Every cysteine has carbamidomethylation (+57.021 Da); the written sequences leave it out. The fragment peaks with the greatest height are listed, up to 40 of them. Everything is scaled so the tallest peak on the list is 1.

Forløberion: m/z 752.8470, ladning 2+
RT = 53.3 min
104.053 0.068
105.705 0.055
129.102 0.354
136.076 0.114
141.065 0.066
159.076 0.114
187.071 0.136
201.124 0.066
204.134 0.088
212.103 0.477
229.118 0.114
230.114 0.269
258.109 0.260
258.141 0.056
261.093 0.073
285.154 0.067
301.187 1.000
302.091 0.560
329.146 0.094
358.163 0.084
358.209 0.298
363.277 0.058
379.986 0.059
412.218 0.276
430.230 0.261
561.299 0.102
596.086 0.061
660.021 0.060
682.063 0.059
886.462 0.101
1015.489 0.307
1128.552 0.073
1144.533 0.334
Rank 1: ASAMEEDEIVEPGK
Estimated confidence: 0.99
Mods: none; Chemical formula: C62H101N15O26S; Calculated monoisotopic mass: 1503.6763 Da; Mass error: +2.1 ppm; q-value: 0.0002; Order not fixed by the main ion series: A1-S2, D7-V10, G13-K14
What each peak is:
Imm-M 104.05
y1-H2O 129.10
b2-H2O 141.07
b2 159.08
int(VE-CO) 201.12
y2 204.13
b3-H2O 212.10
int(VE) 229.12
b3 230.11
y3 301.19
int(DEI) 358.16
y4-H2O 412.22
y4 430.23
y8 886.46
y9 1015.49
y10 1144.53

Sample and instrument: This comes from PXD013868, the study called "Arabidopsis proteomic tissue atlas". The specimen is from Arabidopsis thaliana. The sample: strain: Columbia-0; genotype: wild type. The protease here was trypsin. The measurements used Q Exactive HF as the mass spectrometer and HCD for fragmentation.